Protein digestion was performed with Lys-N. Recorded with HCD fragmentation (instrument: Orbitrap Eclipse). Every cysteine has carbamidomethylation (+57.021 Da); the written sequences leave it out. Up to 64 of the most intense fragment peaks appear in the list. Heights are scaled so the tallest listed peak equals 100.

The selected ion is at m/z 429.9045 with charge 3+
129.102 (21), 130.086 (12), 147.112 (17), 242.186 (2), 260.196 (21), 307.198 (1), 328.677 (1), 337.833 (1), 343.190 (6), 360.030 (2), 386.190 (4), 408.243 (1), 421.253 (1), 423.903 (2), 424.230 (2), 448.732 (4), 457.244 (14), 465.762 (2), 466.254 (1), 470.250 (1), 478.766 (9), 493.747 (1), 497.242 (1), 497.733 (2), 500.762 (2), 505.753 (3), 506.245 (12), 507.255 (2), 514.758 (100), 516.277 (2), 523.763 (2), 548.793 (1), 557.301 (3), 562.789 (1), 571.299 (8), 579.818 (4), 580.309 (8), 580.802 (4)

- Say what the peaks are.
  129.102 = y1-H2O+, 130.086 = y1-NH3+, 147.112 = y1+, 242.186 = y2-H2O+, 260.196 = y2+, 343.190 = b5++, 423.903 = precursor-H2O+++, 424.230 = precursor-NH3+++, 448.732 = b7-NH3++, 457.244 = b7++, 505.753 = b8-H2O++, 506.245 = b8-NH3++, 514.758 = b8++, 562.789 = b9-NH3++, 571.299 = b9++, 580.309 = y9++

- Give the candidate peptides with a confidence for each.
  KERRDLDDLK
Match confidence: near certain
Could also be: none